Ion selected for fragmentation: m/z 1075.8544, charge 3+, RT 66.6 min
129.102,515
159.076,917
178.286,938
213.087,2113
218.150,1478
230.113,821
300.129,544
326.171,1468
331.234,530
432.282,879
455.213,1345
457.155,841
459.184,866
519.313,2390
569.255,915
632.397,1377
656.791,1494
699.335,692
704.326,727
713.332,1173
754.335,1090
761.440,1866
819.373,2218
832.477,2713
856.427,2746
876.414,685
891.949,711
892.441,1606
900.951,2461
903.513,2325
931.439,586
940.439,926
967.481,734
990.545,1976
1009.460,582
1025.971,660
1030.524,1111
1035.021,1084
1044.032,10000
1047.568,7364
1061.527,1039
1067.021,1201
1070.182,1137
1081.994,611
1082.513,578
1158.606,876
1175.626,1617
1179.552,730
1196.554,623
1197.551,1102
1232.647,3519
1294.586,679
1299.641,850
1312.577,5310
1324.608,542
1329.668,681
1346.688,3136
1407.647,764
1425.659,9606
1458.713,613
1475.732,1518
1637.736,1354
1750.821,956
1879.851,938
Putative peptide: TGAGGDGLARPEDDLPDLENGQGSAAEISTIAK, probability 0.99
Mods: none | Error: -0.6 ppm | Matched intensity: 78% | Backbone bonds with an ion: 23 of 32 | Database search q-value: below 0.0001
Assignments:
129.102,515 <y1-H2O>
159.076,917 <b2>
178.286,938 <none>
213.087,2113 <int. PD>
218.150,1478 <y2>
230.113,821 <b3>
300.129,544 <int. NGQ>
326.171,1468 <int. DLP>
331.234,530 <y3>
432.282,879 <y4>
455.213,1345 <int. PDLE>
457.155,841 <int. PEDD>
459.184,866 <b6>
519.313,2390 <y5>
569.255,915 <int. PDLEN>
632.397,1377 <y6>
656.791,1494 <b14++>
699.335,692 <none>
704.326,727 <b15-H2O++>
713.332,1173 <b15++>
754.335,1090 <none>
761.440,1866 <y7>
819.373,2218 <b17++>
832.477,2713 <y8>
856.427,2746 <b10>
876.414,685 <none>
891.949,711 <y18-H2O++>
892.441,1606 <y18-NH3++>
900.951,2461 <y18++>
903.513,2325 <y9>
931.439,586 <b19-H2O++>
940.439,926 <b19++>
967.481,734 <none>
990.545,1976 <y10>
1009.460,582 <none>
1025.971,660 <b21++>
1030.524,1111 <none>
1035.021,1084 <none>
1044.032,10000 <none>
1047.568,7364 <y11>
1061.527,1039 <none>
1067.021,1201 <none>
1070.182,1137 <p-NH3+++>
1081.994,611 <none>
1082.513,578 <b12>
1158.606,876 <y12-NH3>
1175.626,1617 <y12>
1179.552,730 <none>
1196.554,623 <none>
1197.551,1102 <b13>
1232.647,3519 <y13>
1294.586,679 <none>
1299.641,850 <none>
1312.577,5310 <b14>
1324.608,542 <none>
1329.668,681 <y14-NH3>
1346.688,3136 <y14>
1407.647,764 <b15-H2O>
1425.659,9606 <b15>
1458.713,613 <y15-NH3>
1475.732,1518 <y15>
1637.736,1354 <b17>
1750.821,956 <b18>
1879.851,938 <b19>

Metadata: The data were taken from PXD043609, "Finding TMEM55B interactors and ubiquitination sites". The material is from Homo sapiens. Sample conditions: strain: U2OS; material: cells; genotype: overexpression of TMEM55B-GFP; extract: GFP immunoprecipitation, gel bands. Protease used: trypsin. Acquisition: HCD on Orbitrap Fusion Lumos.